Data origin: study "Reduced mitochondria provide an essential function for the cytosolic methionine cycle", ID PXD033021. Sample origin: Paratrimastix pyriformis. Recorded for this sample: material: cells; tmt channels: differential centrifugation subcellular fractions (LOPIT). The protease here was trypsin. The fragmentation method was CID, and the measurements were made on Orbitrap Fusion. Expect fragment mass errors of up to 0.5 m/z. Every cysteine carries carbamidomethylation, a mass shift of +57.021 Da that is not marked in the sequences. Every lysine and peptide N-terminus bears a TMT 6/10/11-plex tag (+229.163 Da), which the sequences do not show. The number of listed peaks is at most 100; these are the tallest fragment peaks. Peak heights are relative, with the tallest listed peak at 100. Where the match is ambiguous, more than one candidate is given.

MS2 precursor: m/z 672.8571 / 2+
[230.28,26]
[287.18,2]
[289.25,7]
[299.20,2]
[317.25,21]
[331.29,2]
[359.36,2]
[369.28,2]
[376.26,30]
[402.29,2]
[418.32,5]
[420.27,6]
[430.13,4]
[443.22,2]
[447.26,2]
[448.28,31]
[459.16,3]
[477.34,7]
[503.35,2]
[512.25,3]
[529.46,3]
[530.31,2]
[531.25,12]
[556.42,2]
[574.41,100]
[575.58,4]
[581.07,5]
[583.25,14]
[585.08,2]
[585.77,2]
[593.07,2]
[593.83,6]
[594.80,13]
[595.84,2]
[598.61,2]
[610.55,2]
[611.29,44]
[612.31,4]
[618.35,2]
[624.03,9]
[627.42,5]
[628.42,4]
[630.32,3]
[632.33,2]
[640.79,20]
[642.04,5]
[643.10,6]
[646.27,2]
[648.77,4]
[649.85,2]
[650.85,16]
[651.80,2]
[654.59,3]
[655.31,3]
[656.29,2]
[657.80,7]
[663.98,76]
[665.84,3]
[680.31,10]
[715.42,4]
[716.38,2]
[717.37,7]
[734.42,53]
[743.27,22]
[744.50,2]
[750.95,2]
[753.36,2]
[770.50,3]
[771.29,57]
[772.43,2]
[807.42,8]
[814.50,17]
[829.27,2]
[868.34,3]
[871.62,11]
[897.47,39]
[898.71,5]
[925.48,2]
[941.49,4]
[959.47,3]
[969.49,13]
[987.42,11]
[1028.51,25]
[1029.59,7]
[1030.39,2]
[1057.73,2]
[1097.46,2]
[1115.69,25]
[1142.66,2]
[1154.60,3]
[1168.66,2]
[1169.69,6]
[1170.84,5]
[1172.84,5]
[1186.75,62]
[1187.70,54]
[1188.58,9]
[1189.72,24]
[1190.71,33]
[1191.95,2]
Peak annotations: 289.25 [a(1)], 317.25 [b(1)], 376.26 [y(1)], 420.27 [a(2)], 448.28 [b(2)], 477.34 [y(2)], 574.41 [y(3)], 575.58 [y(3) 13C], 583.25 [a(3)], 611.29 [b(3)], 612.31 [b(3) 13C], 663.98 [p-H2O^2], 717.37 [y(4)-NH3], 734.42 [y(4)], 753.36 [b(4)-H2O], 771.29 [b(4)], 772.43 [b(4) 13C], 868.34 [b(5)], 897.47 [y(5)], 941.49 [a(6)], 969.49 [b(6)], 1028.51 [y(6)], 1029.59 [y(6) 13C]
Best candidate: SMYCPTK
Estimated confidence: firm, 99%
Modified residues: only the fixed ones; Mass error: +1.0 ppm; Protein: 3-ketodihydrosphingosine reductase (PAPYR_7502, A0ABQ8UCV7); Position in protein: 314-320; Observed mass: 1343.700 Da